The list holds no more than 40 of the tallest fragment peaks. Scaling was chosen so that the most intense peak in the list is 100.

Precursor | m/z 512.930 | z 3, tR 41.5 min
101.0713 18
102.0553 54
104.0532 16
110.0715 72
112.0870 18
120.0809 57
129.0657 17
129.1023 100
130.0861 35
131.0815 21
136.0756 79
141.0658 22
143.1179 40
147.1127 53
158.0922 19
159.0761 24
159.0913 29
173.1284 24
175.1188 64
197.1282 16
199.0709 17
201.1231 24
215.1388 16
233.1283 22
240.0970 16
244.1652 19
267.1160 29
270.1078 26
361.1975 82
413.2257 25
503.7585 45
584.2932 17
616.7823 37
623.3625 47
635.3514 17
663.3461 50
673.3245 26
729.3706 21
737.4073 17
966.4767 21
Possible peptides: {"ASELGINDNPIHTR": "90%"}
PTMs: none; Chemical formula: C64H105N21O23; Monoisotopic mass: 1535.7692 Da; Matched intensity: 34%; Cleavages seen: 6 of 13; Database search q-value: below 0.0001; Species: Drosophila melanogaster; Observed mass: 1535.768 Da; Stretches of unproven order: A1-S2, E3-I6, N7-D8, P10-I11, H12-T13
What each peak is: 102.0553 (E immonium); 110.0715 (H immonium); 112.0870 (R-NH3 immonium); 131.0815 (a2); 141.0658 (b2-H2O); 158.0922 (y1-NH3); 159.0761 (b2); 175.1188 (y1); 270.1078 (b3-H2O); 413.2257 (y3); 623.3625 (y5); 673.3245 (b13-NH3++); 737.4073 (y6); 966.4767 (y8)

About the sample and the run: Sample: Drosophila melanogaster. Digestion enzyme: trypsin. Note that the data were acquired on Q Exactive with HCD fragmentation.